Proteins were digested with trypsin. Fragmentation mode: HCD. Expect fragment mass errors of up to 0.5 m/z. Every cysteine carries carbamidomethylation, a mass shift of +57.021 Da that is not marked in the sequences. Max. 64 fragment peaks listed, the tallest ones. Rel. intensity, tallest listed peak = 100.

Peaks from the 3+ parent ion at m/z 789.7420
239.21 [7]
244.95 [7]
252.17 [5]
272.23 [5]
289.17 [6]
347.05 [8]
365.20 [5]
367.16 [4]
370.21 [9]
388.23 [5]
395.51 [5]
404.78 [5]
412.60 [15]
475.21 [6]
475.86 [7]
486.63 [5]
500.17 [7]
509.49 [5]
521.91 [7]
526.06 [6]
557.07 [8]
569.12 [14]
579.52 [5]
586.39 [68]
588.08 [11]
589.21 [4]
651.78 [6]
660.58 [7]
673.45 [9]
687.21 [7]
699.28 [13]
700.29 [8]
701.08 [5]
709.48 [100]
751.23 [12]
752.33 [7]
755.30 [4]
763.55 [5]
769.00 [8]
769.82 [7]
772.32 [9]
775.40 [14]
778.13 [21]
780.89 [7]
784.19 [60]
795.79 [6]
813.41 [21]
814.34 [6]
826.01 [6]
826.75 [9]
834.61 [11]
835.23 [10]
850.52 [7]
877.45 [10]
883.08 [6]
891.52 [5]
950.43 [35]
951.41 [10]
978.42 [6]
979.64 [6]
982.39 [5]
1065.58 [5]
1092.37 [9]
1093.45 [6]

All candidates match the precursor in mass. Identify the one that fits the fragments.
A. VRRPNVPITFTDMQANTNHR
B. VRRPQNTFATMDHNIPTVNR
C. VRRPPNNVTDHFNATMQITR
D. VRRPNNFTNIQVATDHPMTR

B.

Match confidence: confident, 99%
Fragment assignments: y2 at 289.17, y3-H2O at 370.21, y3 at 388.23, b14+++ at 557.07, y5-NH3 at 569.12, y5 or b10++ at 586.39, b11++ at 651.78, y6 at 699.28, b12++ at 709.48, b6 at 751.23, b6 isotope at 752.33, b13-H2O++ at 769.00, b13++ at 778.13, y7 at 813.41, y7 isotope at 814.34, b14++ or b7-NH3 at 835.23, b15++ at 891.52, y8 at 950.43, y8 isotope at 951.41, y17++ at 978.42, y9 at 1065.58